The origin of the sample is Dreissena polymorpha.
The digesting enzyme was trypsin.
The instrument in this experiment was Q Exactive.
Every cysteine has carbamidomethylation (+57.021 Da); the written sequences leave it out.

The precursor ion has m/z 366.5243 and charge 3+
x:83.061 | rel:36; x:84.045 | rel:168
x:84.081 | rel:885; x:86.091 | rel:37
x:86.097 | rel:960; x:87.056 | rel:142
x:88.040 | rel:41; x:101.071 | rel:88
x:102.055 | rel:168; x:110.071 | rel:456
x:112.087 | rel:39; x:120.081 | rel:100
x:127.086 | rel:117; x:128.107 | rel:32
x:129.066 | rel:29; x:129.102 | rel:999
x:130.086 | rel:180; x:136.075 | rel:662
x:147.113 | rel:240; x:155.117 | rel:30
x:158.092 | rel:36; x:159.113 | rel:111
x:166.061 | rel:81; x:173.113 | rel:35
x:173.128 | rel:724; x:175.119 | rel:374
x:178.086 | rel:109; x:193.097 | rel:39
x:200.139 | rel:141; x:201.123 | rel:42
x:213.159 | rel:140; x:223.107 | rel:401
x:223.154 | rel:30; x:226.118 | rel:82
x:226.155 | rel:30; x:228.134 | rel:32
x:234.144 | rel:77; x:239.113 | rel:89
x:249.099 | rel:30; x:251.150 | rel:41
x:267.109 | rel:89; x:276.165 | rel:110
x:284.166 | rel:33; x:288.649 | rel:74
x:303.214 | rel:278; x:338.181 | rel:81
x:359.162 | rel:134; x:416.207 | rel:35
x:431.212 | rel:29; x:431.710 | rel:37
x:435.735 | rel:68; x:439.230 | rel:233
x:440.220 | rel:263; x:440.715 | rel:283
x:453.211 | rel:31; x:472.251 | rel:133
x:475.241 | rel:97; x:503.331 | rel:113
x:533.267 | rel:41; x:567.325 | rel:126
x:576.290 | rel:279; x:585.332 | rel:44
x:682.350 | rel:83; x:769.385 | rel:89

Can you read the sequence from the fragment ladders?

The precursor ion (m/z 366.5243, charge 3+) has a neutral mass of 1096.551 Da.

The y series goes from the C-terminus, and its starting value is water plus a proton (19.018):
y1 175.119: +156.101 = R
y2 276.165: +101.046 = T
y3 439.230: +163.065 = Y
y4 567.325: +128.095 = K
y5 682.350: +115.025 = D
y6 769.385: +87.035 = S
Gap between the last y ion and the whole peptide (MH+): 328.17 = a gap of unknown composition

Partial sequence: [gap 328.17]SDKYTR.

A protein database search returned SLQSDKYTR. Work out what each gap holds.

328.17 = SLQ (calculated 328.175)
Whole peptide: calculated 1096.551 Da, measured 1096.551.

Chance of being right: 99%
Ions assigned:
m/z 86.097: immonium L/I
m/z 84.081: immonium K-17
m/z 173.128: a(2)
m/z 136.075: immonium Y
m/z 175.119: y(1)
m/z 440.715: y(7)-17^2+
m/z 440.220: y(7)-18^2+
m/z 439.230: y(3)
m/z 84.045: immonium Q-17
m/z 567.325: y(4)
m/z 276.165: y(2)
m/z 769.385: y(6)
m/z 101.071: immonium Q
m/z 682.350: y(5)
m/z 201.123: b(2)
m/z 88.040: immonium D
m/z 112.087: immonium R-17
m/z 158.092: y(1)-17
m/z 284.166: y(4)^2+